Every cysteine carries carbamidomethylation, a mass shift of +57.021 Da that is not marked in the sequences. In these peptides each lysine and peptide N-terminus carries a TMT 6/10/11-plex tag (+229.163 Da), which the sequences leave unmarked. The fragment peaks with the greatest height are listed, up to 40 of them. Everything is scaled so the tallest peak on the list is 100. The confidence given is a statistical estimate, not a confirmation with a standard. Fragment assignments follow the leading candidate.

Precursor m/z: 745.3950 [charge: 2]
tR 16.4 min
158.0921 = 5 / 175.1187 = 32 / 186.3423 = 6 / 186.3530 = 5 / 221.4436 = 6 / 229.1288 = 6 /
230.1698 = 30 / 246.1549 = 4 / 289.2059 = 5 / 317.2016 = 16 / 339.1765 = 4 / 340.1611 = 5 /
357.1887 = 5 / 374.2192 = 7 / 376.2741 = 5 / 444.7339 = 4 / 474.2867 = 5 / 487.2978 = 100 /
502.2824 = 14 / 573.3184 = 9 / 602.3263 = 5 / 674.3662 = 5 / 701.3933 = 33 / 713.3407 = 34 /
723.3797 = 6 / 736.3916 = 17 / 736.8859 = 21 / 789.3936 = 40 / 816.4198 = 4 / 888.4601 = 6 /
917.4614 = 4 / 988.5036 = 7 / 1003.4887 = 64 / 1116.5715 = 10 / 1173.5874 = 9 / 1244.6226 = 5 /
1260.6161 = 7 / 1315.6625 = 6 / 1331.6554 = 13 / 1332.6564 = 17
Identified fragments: 175.12: y1; 246.15: y2; 487.30: y4; 602.33: y5; 701.39: y6; 816.42: y7; 917.46: y8; 988.50: y9; 1173.59: y11; 317.20: b1; 374.22: b2; 502.28: b3; 573.32: b4; 674.37: b5; 789.39: b6; 888.46: b7; 1003.49: b8; 1116.57: b9; 1244.62: b10; 1315.66: b11; 158.09: y1-NH3; 229.13: y2-NH3; 357.19: y3-NH3; 289.21: a1; 474.29: a3; 736.39: p-H2O^2; 736.89: p-NH3^2; 230.17: cleaved tag
Best hit: SGQATDVDIQAR [very strong, 99%]
Calculated monoisotopic mass: 1488.7735 Da; Intensity explained: 81%; From protein: ATP-dependent Clp protease proteolytic subunit (clpP, A0A6P1ZFE2); Protein positions: 132-143; Species: Oceanidesulfovibrio marinus; Measured neutral mass: 1488.775 Da; Termini: one end was not made by the enzyme; Order not shown by the fragments: none

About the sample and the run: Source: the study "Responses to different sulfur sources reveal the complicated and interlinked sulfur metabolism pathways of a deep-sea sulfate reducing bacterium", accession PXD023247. Sample source (organism): Oceanidesulfovibrio marinus. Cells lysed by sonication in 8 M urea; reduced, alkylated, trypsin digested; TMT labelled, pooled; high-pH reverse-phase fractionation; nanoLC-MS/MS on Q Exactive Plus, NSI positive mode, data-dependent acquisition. Sample conditions: run type: fraction series; strain: CS1; material: cells. Peptides were produced with trypsin as the protease. Instrument used: Q Exactive Plus. Fragmentation used: HCD.